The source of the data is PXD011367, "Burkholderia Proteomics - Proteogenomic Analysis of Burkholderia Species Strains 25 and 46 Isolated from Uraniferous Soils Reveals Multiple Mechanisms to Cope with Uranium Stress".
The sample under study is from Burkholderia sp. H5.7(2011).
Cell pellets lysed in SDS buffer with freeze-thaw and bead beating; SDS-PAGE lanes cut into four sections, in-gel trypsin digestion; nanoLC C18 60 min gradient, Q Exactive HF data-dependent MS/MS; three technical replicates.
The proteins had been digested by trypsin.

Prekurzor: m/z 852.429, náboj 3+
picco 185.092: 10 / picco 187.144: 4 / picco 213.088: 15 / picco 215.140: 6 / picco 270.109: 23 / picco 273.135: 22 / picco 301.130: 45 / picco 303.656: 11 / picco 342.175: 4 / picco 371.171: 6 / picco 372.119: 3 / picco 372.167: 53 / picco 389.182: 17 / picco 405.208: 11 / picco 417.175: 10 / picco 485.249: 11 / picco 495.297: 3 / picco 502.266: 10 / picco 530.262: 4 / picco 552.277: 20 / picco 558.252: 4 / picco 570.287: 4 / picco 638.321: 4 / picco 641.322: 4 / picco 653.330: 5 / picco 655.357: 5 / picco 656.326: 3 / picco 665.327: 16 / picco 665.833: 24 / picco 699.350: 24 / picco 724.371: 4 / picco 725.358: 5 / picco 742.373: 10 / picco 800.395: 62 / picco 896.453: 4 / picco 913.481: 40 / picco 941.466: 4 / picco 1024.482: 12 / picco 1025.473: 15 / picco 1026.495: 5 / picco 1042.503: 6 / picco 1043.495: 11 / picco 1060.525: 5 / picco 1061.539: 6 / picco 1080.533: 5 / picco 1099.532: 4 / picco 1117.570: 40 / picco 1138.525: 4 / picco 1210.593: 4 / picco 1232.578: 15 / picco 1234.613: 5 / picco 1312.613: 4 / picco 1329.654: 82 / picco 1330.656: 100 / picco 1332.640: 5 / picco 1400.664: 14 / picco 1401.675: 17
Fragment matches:
y3 +TER: 405.208
y4 +F: 552.277
y5 +F: 699.350
y6 +T: 800.395
y7 +L: 913.481
y8 +F: 1060.525
y9 +G: 1117.570
y10 +D: 1232.578
y11 +P: 1329.654
y11^2: 665.327
y12 +A: 1400.664
b2 +NW: 301.130
b3 +A: 372.167
b4 +I: 485.249
b6 +GL: 655.357
b9 +NGD: 941.466
b10 +T: 1042.503
y7-NH3: 896.453
y11-NH3: 1312.613
y11-H2O^2: 656.326
b6-NH3: 638.321
b10-H2O: 1024.482
b10-NH3: 1025.473
a2: 273.135
internal PD-CO: 185.092
internal TL-CO: 187.144
internal PD: 213.088
internal TL: 215.140
internal PDG: 270.109
internal GLNG: 342.175
internal PDGF: 417.175
internal PDGFL: 530.262
y11^2 iso1: 665.833
y11 iso1: 1330.656
y12 iso1: 1401.675
Possible identities:
1. NWAIGLNGDTLAPDGFLTFFTER [99%]
Mods: none; Theoretical neutral mass: 2554.2492 Da; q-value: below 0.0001; Precursor neutral mass: 2554.265 Da; Order taken from the database: N1-W2, G5-L6, N7-D9, T21-R23